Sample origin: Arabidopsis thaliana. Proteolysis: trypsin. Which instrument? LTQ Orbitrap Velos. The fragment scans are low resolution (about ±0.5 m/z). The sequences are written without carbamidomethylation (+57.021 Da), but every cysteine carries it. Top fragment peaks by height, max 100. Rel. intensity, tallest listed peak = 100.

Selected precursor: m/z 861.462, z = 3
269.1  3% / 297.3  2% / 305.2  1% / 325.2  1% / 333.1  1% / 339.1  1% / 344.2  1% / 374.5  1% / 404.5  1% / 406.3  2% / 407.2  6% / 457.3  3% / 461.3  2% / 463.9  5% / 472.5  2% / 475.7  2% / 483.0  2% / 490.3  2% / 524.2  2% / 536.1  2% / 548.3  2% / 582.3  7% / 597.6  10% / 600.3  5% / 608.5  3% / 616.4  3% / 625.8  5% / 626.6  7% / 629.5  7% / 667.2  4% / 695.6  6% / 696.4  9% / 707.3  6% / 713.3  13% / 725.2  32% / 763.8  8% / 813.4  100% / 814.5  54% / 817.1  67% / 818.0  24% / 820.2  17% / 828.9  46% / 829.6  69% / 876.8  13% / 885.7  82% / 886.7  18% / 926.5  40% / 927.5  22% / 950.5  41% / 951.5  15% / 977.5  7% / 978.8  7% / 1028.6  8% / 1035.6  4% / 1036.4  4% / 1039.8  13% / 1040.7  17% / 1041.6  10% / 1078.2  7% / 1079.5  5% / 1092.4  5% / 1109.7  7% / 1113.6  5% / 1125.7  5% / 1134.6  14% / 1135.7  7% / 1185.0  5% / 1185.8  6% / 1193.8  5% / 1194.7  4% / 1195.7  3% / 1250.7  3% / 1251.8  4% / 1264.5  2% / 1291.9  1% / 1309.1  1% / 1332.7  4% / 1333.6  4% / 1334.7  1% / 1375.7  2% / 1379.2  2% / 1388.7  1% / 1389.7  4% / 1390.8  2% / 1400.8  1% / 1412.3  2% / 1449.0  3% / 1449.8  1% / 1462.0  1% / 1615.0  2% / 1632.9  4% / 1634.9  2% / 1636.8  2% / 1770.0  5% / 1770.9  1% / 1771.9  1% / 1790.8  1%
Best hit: RPSAN[-17.0265]GTGILPSPTGPGILPSPAQGTR, 35%; or RPSAN[-17.0265]GTGLLPSPTGPGILPSPAQGTR, 35%
Leucine and isoleucine cannot be told apart here.
Neutral mass: 2581.364 Da
Assigned peaks under the best match: 629.5 [y6+]; 813.4 [y8+]; 407.2 [y8++]; 926.5 [y9+]; 463.9 [y9++]; 1193.8 [y12+]; 597.6 [y12++]; 1250.7 [y13+]; 625.8 [y13++]; 725.2 [y15++]; 1632.9 [y17+]; 817.1 [y17++]; 950.5 [b10+]; 475.7 [b10++]; 524.2 [b11++]; 1134.6 [b12+]; 616.4 [b13++]; 1332.7 [b14+]; 1389.7 [b15+]; 695.6 [b15++]; 828.9 [b18++]; 1770.0 [b19+]; 885.7 [b19++]; 977.5 [b21++]; 1125.7 [b24++]; 1079.5 [y11-NH3+]; 1028.6 [y22-H2O++]; 707.3 [b8-NH3+]; 876.8 [b19-H2O++]; 696.4 [a8+]; 763.8 [b17-H2O++ or b17-NH3++]; 820.2 [b18-H2O++ or b18-NH3++]; 814.5 [y8+ 13C]; 927.5 [y9+ 13C]; 951.5 [b10+ 13C]; 1135.7 [b12+ 13C]; 1194.7 [y12+ 13C]; 1390.8 [b15+ 13C]; 1770.9 [b19+ 13C]